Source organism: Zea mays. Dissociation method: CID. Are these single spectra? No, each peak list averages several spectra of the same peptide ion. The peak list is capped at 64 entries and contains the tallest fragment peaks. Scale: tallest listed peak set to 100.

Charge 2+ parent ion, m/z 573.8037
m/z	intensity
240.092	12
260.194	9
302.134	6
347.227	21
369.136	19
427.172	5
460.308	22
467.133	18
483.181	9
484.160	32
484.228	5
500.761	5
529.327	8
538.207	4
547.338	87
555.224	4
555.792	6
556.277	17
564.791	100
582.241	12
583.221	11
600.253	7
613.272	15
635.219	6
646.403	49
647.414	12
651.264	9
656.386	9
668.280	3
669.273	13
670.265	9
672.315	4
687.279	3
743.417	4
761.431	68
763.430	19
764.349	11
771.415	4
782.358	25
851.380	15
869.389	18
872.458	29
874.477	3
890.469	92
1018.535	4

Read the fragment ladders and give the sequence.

The precursor ion (m/z 573.8037, charge 2+) has a neutral mass of 1145.593 Da.

y ladder (C-terminus first), start = water + proton (19.018):
y2 260.194: +241.176 = maybe K + L/I; order not shown
y3 347.227: +87.033 = S
y4 460.308: +113.081 = L/I
y5 547.338: +87.030 = S
y6 646.403: +99.065 = V
y7 761.431: +115.028 = D
y8 890.469: +129.038 = E
y9 1018.535: +128.066 = Q
Gap between the last y ion and the whole peptide (MH+): 128.07 = Q

The b series is read from the N-terminus and starts from a proton (1.007):
b? 600.253: +599.246 = a gap of unknown composition
b? 687.279: +87.026 = S

Combined: QQEDVSLS<gap 241.176>. These steps give only the mass of each gap. Mass does not tell L from I, so L stands for either.

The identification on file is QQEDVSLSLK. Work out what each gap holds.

LK weighs 241.179, for the gap of 241.176.
Peptide mass: 1145.593 Da (calculated).

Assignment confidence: firm, 99%
Marked peaks:
b2-NH3 240.09
y2 260.19
internal-DVS 302.13
y3 347.23
b3-NH3 369.14
y4 460.31
b4-H2O 483.18
b4-NH3 484.16
y9-H2O²⁺ 500.76
y5-H2O 529.33
y5 547.34
p-H2O²⁺ 564.79
b5-H2O 582.24
b5-NH3 583.22
b5 600.25
y6 646.40
y6 13C 647.41
b6-H2O 669.27
b6-NH3 670.27
b6 687.28
y7-H2O 743.42
y7 761.43
b7-H2O 782.36
b8-H2O 869.39
y8-H2O 872.46
y8 890.47
y9 1018.54